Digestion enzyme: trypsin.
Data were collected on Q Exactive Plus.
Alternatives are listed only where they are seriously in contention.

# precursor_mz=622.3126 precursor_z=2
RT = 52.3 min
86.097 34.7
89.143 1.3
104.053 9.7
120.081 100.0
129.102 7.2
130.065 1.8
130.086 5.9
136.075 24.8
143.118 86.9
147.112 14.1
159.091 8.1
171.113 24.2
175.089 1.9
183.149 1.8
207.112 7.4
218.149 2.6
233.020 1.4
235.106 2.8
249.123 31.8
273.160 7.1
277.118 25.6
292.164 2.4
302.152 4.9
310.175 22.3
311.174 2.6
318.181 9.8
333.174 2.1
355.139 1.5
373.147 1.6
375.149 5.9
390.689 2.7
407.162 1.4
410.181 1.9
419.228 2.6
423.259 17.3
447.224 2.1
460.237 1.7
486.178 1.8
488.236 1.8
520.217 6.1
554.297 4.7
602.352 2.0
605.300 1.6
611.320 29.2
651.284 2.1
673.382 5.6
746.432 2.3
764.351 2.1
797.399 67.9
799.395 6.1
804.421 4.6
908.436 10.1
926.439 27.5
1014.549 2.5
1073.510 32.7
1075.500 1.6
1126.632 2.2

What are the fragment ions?
120.081 -> Imm-F, 143.118 -> a2, 797.399 -> y6, 86.097 -> Imm-L/I, 1073.510 -> y8, 249.123 -> FE-CO internal, 611.320 -> y5, 926.439 -> y7, 277.118 -> FE internal, 136.075 -> Imm-Y, 171.113 -> b2, 310.175 -> y2, 423.259 -> y3, 147.112 -> y1, 908.436 -> y7-H2O, 318.181 -> b3, 104.053 -> Imm-M, 159.091 -> Imm-W, 129.102 -> y1-H2O, 520.217 -> FEWG internal, 375.149 -> WGM internal, 130.086 -> y1-NH3, 302.152 -> GML internal, 554.297 -> y4, 390.689 -> y6-NH3++, 419.228 -> a4, 292.164 -> y2-H2O, 447.224 -> b4, 373.147 -> EWG internal, 355.139 -> EWG-H2O internal

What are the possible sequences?
#1 GIFEWGMLYK	firm

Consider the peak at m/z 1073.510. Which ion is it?
m/z 1073.510 is due to y8, that is, the last 8 residues (FEWGMLYK), charge 1+.

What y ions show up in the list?
y1, y2, y3, y4, y5, y6, y7 and y8.